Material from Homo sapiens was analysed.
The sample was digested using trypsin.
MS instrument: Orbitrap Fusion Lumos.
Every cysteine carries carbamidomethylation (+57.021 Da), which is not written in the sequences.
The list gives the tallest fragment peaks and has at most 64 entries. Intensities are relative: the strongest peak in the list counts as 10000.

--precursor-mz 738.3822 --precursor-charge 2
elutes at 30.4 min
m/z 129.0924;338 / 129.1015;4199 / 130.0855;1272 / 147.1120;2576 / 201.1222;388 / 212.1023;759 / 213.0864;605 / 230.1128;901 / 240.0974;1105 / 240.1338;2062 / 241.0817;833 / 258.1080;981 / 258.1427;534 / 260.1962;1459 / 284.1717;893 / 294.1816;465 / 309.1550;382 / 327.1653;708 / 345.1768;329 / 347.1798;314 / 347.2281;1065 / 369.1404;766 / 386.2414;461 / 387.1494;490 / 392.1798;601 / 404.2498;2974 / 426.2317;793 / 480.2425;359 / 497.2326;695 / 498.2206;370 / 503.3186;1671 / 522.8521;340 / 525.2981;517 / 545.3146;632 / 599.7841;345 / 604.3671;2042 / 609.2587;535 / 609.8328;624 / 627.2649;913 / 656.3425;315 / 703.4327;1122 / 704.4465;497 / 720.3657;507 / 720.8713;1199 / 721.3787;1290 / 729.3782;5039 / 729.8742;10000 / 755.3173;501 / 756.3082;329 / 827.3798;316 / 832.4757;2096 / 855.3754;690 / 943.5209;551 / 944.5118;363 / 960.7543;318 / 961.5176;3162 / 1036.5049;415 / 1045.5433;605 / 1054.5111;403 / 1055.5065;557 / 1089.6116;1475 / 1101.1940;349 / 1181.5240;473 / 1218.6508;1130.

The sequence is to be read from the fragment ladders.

A neutral mass of 1474.750 Da follows from the precursor at m/z 738.3822 with charge 2+.

y fragments, read from the C-terminus, starting with one water and one proton (19.018):
y1 147.1120: +128.0942 = K
y2 260.1962: +113.0842 = L/I
y3 347.2281: +87.0319 = S
y4 404.2498: +57.0217 = G
y5 503.3186: +99.0688 = V
y6 604.3671: +101.0485 = T
y7 703.4327: +99.0656 = V
y8 832.4757: +129.0430 = E
y9 961.5176: +129.0419 = E
y10 1089.6116: +128.0940 = K
y11 1218.6508: +129.0392 = E
Last y ion to MH+: 257.11 = a gap that could be A + W, or E + Q

From a start of one proton (1.007), the b ions read from the N-terminal end:
b2 258.1080: +257.1007 = a gap that could be A + W, or C(+57.02) + P, or E + Q
b3 387.1494: +129.0414 = E

Reading, N- to C-terminus: <257.1007>EKEEVTVGSLK (unresolved stretches are given as masses). I and L are not distinguished.

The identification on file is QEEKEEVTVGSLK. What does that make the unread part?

Gap 257.1007 -> QE (257.101)
Its calculated mass is 1474.752 Da, and the precursor gives 1474.750.

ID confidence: 99%
Ion assignments:
m/z 147.1120: y1
m/z 260.1962: y2
m/z 347.2281: y3
m/z 404.2498: y4
m/z 503.3186: y5
m/z 604.3671: y6
m/z 703.4327: y7
m/z 832.4757: y8
m/z 961.5176: y9
m/z 1089.6116: y10
m/z 545.3146: y10^2
m/z 1218.6508: y11
m/z 609.8328: y11^2
m/z 258.1080: b2
m/z 387.1494: b3
m/z 129.1015: y1-H2O
m/z 130.0855: y1-NH3
m/z 386.2414: y4-H2O
m/z 240.0974: b2-H2O
m/z 241.0817: b2-NH3
m/z 369.1404: b3-H2O
m/z 497.2326: b4-H2O
m/z 498.2206: b4-NH3
m/z 627.2649: b5-NH3
m/z 755.3173: b6-H2O
m/z 756.3082: b6-NH3
m/z 855.3754: b7-NH3
m/z 1054.5111: b9-H2O
m/z 599.7841: b11-H2O^2
m/z 230.1128: a2
m/z 729.3782: precursor-H2O^2
m/z 729.8742: precursor-NH3^2
m/z 201.1222: int. VT
m/z 240.1338: int. EK-H2O
m/z 258.1427: int. EK
m/z 345.1768: int. TVGS